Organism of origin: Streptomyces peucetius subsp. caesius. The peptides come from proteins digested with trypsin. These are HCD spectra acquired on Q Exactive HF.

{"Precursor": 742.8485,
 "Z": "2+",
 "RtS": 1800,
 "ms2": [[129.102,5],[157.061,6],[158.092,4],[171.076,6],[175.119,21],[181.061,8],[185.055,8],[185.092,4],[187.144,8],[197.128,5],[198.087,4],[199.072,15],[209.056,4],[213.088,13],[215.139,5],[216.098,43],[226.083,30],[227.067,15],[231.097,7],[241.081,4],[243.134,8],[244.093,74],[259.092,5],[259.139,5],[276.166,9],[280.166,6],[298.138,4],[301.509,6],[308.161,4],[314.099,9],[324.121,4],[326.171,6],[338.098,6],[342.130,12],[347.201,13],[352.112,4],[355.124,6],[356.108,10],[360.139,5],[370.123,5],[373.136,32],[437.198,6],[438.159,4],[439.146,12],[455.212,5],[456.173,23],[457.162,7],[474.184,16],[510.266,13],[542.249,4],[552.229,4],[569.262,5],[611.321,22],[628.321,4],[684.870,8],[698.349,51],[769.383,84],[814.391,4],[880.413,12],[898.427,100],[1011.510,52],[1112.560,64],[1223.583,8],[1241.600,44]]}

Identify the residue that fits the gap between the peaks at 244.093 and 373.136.
The gap comes to 129.043. The residue that fits is glutamate (E), residue mass 129.043.

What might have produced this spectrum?
NEETLEASTYATR
Chance of being right: 0.99

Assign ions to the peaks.
y1-NH3 at 158.09; y1 at 175.12; int TL-CO at 187.14; int TL-H2O at 197.13; int ET-H2O at 213.09; int TL at 215.14; a2 at 216.10; b2-H2O at 226.08; b2-NH3 at 227.07; int ET at 231.10; int EE-H2O at 241.08; int LE at 243.13; b2 at 244.09; int EE at 259.09; y2-NH3 at 259.14; y2 at 276.17; int EET-H2O at 342.13; y3 at 347.20; b3-H2O at 355.12; b3-NH3 at 356.11; int EET at 360.14; b3 at 373.14; b4-H2O at 456.17; b4 at 474.18; y4 at 510.27; b5-H2O at 569.26; y5 at 611.32; y6 at 698.35; y7 at 769.38; y8-H2O at 880.41; y8 at 898.43; y9 at 1011.51; y10 at 1112.56; y11-H2O at 1223.58; y11 at 1241.60

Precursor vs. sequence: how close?
theoretical_mz=742.8468; error=+2.3 ppm.

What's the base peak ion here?
The annotation at m/z 898.427 is y8, which stands for the last 8 residues (EASTYATR), charge 1+.